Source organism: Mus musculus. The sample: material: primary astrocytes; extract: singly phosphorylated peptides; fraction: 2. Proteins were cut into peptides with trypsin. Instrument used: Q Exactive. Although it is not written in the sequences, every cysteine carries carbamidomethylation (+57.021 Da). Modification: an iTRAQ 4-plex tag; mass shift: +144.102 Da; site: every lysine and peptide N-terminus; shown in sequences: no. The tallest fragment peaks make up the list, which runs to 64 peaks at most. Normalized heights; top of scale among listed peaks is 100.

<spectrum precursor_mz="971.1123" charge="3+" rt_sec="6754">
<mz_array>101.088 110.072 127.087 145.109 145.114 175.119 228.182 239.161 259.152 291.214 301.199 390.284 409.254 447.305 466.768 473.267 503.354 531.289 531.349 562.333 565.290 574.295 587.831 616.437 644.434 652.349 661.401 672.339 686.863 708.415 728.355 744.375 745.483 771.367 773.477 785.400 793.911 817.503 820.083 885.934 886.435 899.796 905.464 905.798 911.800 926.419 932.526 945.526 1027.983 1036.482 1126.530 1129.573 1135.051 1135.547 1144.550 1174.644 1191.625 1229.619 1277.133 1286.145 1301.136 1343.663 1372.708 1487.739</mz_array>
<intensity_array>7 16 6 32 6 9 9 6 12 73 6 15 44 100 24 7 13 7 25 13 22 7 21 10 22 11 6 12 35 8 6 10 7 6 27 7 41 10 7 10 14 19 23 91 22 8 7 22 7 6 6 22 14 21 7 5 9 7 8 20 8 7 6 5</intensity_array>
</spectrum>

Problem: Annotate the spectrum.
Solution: 145.109 [cleaved tag]; 259.152 [b1]; 291.214 [y1]; 390.284 [y2]; 409.254 [y6^2+]; 447.305 [y3]; 466.768 [y7^2+]; 473.267 [b6^2+]; 503.354 [a2]; 531.289 [y8^2+]; 531.349 [b2]; 562.333 [y4]; 565.290 [b8-H3PO4^2+]; 587.831 [y9^2+]; 616.437 [a3]; 644.434 [b3]; 652.349 [y10^2+]; 661.401 [y5]; 672.339 [b10-H3PO4^2+]; 686.863 [y11-H3PO4^2+]; 744.375 [y12-H3PO4^2+]; 745.483 [a4]; 773.477 [b4]; 793.911 [y13-H3PO4^2+]; 817.503 [y6]; 932.526 [y7]; 945.526 [b6]; 1126.530 [b17-H3PO4^2+]; 1129.573 [b8-H3PO4]; 1174.644 [y9]; 1343.663 [b10-H3PO4]; 1372.708 [y11-H3PO4]; 1487.739 [y12-H3PO4]

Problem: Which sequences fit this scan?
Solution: NKLEGDS(ph)DVDS(ph)ELEDRVDGVK
P(correct): 0.99

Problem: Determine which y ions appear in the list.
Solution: y1, y2, y3, y4, y5, y6, y7, y8, y9 and y10.

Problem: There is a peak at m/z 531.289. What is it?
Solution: The peak at m/z 531.289 is y8^2+: the last 8 residues (EDRVDGVK), charge 2+.

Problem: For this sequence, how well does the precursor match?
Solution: The error is -3.8 ppm relative to the theoretical m/z of 971.1160.

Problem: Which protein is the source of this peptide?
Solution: Unconventional myosin-XVIIIa (Myo18a, Q9JMH9), residues 1960 to 1980.